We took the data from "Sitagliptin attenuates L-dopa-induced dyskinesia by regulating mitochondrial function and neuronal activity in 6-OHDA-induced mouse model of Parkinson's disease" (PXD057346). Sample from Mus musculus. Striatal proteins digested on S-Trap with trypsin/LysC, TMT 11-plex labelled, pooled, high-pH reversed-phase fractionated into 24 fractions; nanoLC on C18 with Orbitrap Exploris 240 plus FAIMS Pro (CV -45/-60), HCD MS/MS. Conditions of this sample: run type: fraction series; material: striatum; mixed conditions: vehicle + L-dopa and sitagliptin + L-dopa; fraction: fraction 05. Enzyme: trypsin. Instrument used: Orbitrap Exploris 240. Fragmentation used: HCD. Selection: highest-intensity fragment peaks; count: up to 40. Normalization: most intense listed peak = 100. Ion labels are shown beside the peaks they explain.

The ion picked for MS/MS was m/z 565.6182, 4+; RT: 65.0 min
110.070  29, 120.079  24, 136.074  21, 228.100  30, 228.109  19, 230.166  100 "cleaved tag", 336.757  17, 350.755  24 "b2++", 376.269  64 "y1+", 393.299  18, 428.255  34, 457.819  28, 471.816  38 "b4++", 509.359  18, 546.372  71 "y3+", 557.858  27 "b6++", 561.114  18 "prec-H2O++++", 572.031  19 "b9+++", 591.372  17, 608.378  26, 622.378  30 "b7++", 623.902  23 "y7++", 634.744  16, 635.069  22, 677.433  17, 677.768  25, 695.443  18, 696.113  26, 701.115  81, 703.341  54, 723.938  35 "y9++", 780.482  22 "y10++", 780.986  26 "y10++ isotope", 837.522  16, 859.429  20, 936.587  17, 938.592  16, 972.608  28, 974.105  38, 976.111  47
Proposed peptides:
1) (+229.16)-K(+229.16)LLEATELK(+229.16)GIK(+229.16) - 0.99
Monoisotopic mass: 2258.4749 Da
Mass error: -13.8 ppm
Share of listed intensity explained: 41%
Organism: Mus musculus
Stretches of unproven order: K1-L2, L8-K9, G10-I11